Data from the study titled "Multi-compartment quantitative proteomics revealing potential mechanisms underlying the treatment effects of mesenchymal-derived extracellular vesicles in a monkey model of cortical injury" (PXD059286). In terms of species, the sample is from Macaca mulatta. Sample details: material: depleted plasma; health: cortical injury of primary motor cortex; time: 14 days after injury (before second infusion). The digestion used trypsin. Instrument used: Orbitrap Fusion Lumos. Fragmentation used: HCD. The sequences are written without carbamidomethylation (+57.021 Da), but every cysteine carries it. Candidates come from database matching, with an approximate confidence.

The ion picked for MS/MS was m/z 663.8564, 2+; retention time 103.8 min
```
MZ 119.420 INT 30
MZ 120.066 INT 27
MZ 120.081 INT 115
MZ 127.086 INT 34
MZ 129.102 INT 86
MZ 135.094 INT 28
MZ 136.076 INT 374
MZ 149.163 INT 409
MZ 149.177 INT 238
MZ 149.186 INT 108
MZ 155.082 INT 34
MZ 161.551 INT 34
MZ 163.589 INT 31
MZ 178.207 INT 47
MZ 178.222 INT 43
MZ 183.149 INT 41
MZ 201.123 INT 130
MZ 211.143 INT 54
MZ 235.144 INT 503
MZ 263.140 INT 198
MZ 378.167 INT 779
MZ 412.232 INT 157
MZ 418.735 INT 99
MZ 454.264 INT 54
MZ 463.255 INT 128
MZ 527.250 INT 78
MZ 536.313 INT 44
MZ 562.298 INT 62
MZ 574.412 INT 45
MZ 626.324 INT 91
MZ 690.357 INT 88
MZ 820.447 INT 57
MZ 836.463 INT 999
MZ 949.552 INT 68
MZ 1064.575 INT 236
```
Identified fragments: y3 (412.232), y5 (626.324), y7 (836.463), y7^2 (418.735), y8 (949.552), y9 (1064.575), b2 (263.140), b3 (378.167), y1-H2O (129.102), a2 (235.144), internal IP-CO (183.149), internal IP (211.143), internal PIVDH (562.298), internal PIVDHQ (690.357), Y immonium (136.076)
Call: YVDIPIVDHQK
How sure: high
Chemical formula: C61H95N15O18 | Theoretical neutral mass: 1325.6980 Da | Precursor error: +0.2 ppm | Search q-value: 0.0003 | Residues whose order the peaks leave open: Y1-V2, P5-I6, V7-D8, H9-K11